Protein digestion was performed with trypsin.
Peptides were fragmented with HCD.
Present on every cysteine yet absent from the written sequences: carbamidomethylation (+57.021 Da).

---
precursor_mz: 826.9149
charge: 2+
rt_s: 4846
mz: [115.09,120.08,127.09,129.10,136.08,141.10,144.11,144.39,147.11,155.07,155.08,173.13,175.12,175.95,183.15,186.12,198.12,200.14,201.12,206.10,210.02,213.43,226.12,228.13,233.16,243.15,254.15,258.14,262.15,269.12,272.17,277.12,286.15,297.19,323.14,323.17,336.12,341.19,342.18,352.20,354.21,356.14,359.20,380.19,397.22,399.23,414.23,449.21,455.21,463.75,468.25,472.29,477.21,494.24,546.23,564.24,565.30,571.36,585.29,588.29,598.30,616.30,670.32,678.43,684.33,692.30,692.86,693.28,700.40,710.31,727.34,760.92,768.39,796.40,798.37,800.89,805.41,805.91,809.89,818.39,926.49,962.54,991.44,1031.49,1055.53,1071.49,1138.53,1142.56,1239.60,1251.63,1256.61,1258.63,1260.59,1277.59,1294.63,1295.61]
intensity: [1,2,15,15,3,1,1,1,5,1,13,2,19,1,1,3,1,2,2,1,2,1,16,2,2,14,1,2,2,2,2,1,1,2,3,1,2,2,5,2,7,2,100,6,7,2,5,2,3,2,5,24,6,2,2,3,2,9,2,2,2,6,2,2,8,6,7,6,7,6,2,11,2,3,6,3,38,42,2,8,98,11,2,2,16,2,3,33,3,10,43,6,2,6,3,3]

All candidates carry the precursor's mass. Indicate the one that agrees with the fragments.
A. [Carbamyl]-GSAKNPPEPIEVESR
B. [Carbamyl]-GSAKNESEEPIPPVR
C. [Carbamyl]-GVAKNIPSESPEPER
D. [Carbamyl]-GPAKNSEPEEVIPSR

D fits best.

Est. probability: 99%
Interpreted peaks: {"175.12": "y1", "200.14": "int(AK)", "243.15": "int(KN)", "262.15": "y2", "269.12": "b3", "297.19": "int(PAK)", "341.19": "y3-H2O", "342.18": "y3-NH3", "356.14": "int(EPE)", "359.20": "y3", "380.19": "b4-NH3", "397.22": "b4", "455.21": "int(PEEV)", "463.75": "y8²⁺", "472.29": "y4", "494.24": "b5-NH3", "571.36": "y5", "598.30": "b6", "692.86": "y12²⁺", "700.40": "y6", "710.31": "b7-NH3", "727.34": "b7", "768.39": "y14-NH3²⁺", "818.39": "precursor-NH3²⁺", "926.49": "y8", "1055.53": "y9", "1142.56": "y10", "1239.60": "y11-NH3", "1256.61": "y11", "1277.59": "b12-NH3", "1294.63": "b12"}